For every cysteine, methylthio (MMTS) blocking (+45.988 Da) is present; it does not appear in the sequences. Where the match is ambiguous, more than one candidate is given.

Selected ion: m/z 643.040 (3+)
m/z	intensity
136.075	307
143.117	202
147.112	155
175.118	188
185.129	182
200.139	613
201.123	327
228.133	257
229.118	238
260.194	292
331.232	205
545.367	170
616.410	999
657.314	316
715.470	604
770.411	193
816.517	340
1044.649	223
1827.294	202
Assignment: NLTEQAIIDLTVATIAIK (almost certain, 99%)
Modifications: none
Formula: C86H151N21O28
Calculated mass: 1926.1037 Da
Backbone bonds with an ion: 11 of 17
Taxon: Saccharomyces cerevisiae
Neutral mass: 1926.098 Da
Residues the ladder does not order: N1-L2, T3-A6, D9-L10, T14-I15
Assigned peaks: y_6+ 616.410, a_2+ 200.139, y_7+ 715.470, y_8+ 816.517, internal TV 201.123, b_6+ 657.314, y_2+ 260.194, b_2+ 228.133, internal ID 229.118, y_10+ 1044.649, y_3+ 331.232, b_7+ 770.411, internal AI 185.129, y_5+ 545.367, y_1+ 147.112

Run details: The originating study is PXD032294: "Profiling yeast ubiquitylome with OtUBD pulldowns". The sample originates from Saccharomyces cerevisiae. For digestion, trypsin was used. The experiment used Q Exactive as its mass spectrometer.